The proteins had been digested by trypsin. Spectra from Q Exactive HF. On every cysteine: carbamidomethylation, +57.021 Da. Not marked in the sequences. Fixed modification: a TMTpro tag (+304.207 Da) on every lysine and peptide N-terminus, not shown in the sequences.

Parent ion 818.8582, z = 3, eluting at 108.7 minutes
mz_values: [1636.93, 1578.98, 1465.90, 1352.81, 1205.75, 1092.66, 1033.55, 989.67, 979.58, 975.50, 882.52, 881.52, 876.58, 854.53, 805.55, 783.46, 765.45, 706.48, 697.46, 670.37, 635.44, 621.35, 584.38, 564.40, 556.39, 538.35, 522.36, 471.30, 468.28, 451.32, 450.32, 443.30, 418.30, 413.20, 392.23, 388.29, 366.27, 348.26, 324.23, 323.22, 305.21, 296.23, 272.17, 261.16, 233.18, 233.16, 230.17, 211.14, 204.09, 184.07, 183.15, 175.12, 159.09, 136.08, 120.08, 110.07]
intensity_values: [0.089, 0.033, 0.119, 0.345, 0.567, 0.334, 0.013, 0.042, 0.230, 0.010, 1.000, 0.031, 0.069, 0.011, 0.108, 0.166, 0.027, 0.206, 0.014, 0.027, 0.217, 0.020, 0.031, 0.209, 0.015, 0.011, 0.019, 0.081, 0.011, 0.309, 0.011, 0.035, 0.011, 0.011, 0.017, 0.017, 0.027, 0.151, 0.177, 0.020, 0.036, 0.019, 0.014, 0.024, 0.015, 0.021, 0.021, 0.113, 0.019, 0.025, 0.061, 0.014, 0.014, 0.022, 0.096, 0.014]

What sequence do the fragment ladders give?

Given a precursor m/z of 818.8582 and a charge of 3+, the neutral mass equals 2453.553 Da.

y ions: C-terminus first, starting mass water plus a proton (19.018):
y1 451.32: +432.30 = K(+304.21)
y2 564.40: +113.08 = L/I
y3 635.44: +71.04 = A
y4 706.48: +71.04 = A
y5 805.55: +99.07 = V
y6 876.58: +71.03 = A
y7 989.67: +113.09 = L/I
Whole peptide (MH+) minus the last y ion: 1464.89 = an unread stretch

b series, N-terminal end first, starting from the mass of a proton (1.007):
b1 468.28: +467.27 = Y with the terminal +304.21
b3 670.37: +202.09 = tentatively A + M, or T + T, order unknown
b4 783.46: +113.09 = L/I
b5 882.52: +99.06 = V
b6 979.58: +97.06 = P
b7 1092.66: +113.08 = L/I
b8 1205.75: +113.09 = L/I
b9 1352.81: +147.06 = F
b10 1465.90: +113.09 = L/I
b11 1578.98: +113.08 = L/I

These singly charged ions give only part of the sequence: Y{202.09}LVPLLFLLAVAALK. Mass does not tell L from I, so L stands for either.

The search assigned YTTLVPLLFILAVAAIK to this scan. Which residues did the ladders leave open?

- TT: calculated 202.095, observed 202.09
The peptide's calculated mass is 2453.552 Da.

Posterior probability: 99%
Interpreted peaks: b5 = 882.52, b8 = 1205.75, b9 = 1352.81, b7 = 1092.66, y1 = 451.32, b6 = 979.58, y3 = 635.44, y2 = 564.40, y4 = 706.48, int. PLL = 324.23, b4 = 783.46, b10 = 1465.90, int. PL = 211.14, y5 = 805.55, imm(F) = 120.08, int. PLLF = 471.30, y6 = 876.58, int. PL-CO = 183.15, y7 = 989.67, intact tag = 305.21, b11 = 1578.98, int. PLLFI = 584.38, b4-H2O = 765.45, b3 = 670.37, int. LF = 261.16, imm(Y) = 136.08, int. LF-CO = 233.16, int. PLLFIL = 697.46, a5 = 854.53, b1 = 468.28